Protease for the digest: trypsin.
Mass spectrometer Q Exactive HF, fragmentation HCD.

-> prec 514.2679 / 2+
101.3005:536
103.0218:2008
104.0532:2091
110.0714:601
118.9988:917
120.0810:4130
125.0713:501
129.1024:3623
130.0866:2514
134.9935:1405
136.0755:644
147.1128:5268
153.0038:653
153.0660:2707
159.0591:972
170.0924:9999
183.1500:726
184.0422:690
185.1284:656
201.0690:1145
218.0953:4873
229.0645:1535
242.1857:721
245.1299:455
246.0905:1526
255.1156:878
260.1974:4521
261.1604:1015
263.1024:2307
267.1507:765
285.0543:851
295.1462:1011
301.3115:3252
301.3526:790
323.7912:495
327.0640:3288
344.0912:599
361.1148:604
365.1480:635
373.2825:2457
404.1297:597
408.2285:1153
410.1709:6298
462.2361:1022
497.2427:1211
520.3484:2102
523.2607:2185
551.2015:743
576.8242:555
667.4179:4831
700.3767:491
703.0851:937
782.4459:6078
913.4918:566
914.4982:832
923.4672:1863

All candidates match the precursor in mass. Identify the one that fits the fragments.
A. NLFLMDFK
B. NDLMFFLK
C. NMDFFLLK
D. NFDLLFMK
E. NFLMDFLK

Best fit: C
The matched b and y ions number 2 for A, 3 for B, 9 for C, 2 for D and 3 for E.

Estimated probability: 99%
Peak labels: 104.05 imm M | 120.08 imm F | 129.10 y1-H2O | 130.09 y1-NH3 | 147.11 y1 | 218.10 a2 | 229.06 b2-NH3 | 242.19 y2-H2O | 246.09 b2 | 260.20 y2 | 261.16 int(FL) | 263.10 int(DF) | 267.15 int(FF-CO) | 295.15 int(FF) | 344.09 b3-NH3 | 361.11 b3 | 373.28 y3 | 408.23 int(FFL) | 410.17 int(DFF) | 520.35 y4 | 667.42 y5 | 782.45 y6 | 913.49 y7